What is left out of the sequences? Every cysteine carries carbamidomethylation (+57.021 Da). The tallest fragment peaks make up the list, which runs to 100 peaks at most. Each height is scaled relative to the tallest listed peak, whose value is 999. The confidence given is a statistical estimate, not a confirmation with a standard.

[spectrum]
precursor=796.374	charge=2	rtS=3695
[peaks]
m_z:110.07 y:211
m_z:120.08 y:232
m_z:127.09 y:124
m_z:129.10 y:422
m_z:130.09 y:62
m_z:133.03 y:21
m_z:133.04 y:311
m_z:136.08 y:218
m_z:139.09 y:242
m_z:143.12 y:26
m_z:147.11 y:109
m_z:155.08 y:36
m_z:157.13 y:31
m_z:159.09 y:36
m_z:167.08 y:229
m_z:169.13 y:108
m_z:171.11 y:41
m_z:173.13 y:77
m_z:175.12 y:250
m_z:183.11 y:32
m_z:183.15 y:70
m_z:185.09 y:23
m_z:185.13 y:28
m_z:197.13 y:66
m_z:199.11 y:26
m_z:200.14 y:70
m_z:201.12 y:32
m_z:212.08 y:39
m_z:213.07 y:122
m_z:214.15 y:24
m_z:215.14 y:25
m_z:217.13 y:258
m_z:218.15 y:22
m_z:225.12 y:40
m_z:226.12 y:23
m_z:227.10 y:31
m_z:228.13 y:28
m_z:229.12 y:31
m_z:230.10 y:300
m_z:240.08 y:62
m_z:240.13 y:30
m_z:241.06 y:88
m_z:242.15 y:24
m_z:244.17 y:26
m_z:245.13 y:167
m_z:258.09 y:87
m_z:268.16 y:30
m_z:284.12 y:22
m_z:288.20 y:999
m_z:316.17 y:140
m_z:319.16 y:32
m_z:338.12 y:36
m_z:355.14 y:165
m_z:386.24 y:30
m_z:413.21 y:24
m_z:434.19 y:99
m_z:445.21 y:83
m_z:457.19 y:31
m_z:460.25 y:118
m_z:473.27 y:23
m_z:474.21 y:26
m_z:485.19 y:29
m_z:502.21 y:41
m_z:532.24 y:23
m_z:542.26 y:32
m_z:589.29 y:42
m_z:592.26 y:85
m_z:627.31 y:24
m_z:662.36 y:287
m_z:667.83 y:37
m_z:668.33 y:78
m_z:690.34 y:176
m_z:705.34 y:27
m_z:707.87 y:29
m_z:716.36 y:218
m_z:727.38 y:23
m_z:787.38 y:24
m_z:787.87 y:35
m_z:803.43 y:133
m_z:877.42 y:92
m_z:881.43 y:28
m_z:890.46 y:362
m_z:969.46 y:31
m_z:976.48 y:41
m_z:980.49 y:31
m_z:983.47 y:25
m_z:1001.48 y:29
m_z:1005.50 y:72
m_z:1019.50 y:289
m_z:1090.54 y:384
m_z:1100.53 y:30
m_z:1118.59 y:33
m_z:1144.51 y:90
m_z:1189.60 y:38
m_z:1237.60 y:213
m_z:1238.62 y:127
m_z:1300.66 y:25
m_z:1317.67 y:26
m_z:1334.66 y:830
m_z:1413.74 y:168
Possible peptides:
1. CPPFAESITEGDIR, 0.99
PTMs: only the fixed ones
Calculated mass: 1590.7348 Da
Backbone bonds with an ion: 12 of 13
Precursor neutral mass: 1590.733 Da
Peak identities:
120.08	immonium F
133.04	a1+
173.13	internal SI-CO
175.12	y1+
183.11	internal SI-H2O
197.13	internal IT-H2O
201.12	internal SI
215.14	internal IT
217.13	internal PF-CO
229.12	internal DI
230.10	a2+
240.08	b2-H2O+
245.13	internal PF
258.09	b2+
288.20	y2+
316.17	internal PFA
355.14	b3+
413.21	internal PPFA
445.21	internal PFAE
460.25	y4+
474.21	a4+
502.21	b4+
532.24	internal PFAES
542.26	internal PPFAE
589.29	y5+
667.83	y12++
690.34	y6+
716.36	y13++
787.38	p-H2O++
787.87	p-H2O++ M+1
803.43	y7+
890.46	y8+
1001.48	y9-H2O+
1019.50	y9+
1090.54	y10+
1237.60	y11+
1334.66	y12+

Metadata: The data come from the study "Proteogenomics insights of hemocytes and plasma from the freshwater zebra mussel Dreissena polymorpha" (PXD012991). Sample from Dreissena polymorpha. Digestion was done with trypsin. Spectrometer: Q Exactive.